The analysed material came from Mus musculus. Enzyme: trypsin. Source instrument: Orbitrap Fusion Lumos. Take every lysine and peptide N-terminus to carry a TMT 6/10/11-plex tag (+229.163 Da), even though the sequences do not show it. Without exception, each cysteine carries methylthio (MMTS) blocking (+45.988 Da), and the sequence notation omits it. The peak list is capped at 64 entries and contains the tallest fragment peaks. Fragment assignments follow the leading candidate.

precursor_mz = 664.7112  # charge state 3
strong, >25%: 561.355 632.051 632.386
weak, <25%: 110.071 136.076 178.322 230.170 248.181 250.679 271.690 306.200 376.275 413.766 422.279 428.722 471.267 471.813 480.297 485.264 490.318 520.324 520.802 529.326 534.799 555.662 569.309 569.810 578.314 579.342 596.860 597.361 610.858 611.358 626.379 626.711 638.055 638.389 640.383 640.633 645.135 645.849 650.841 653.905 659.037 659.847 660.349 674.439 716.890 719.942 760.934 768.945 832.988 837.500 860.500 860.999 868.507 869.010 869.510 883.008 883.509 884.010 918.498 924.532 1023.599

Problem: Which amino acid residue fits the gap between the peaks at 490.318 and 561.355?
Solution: Spacing 71.037 -> alanine (A), residue mass 71.037.

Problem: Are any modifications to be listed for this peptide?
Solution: Yes, the peptide carries phosphorylation on S3.

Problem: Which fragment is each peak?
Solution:
376.275 → y1
490.318 → y2
561.355 → y3
674.439 → y4
837.500 → y5
924.532 → y6
1023.599 → y7
271.690 → b2++
428.722 → b4++
485.264 → b5++
534.799 → b6++
578.314 → b7++
659.847 → b8++
306.200 → b3-H3PO4++
529.326 → b7-H3PO4++
569.309 → b7-H2O++
610.858 → b8-H3PO4++
650.841 → b8-H2O++
632.051 → parent-H3PO4+++
659.037 → parent-NH3+++
136.076 → imm(Y)
230.170 → intact tag
569.810 → b7-H2O++ iso1
611.358 → b8-H3PO4++ iso1
660.349 → b8++ iso1

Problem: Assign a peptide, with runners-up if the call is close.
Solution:
1. RRS(ph)FLVSYIANK (prob. 0.99)

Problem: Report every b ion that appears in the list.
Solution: b2, b4, b5, b6, b7 and b8.

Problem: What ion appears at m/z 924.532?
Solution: m/z 924.532, ion y6, the last 6 residues (SYIANK), charge 1+.

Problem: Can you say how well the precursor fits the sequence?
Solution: The error is -0.3 ppm relative to the theoretical m/z of 664.7114.

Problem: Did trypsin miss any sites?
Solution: Cleavage was missed after R1 and R2, for a total of 2.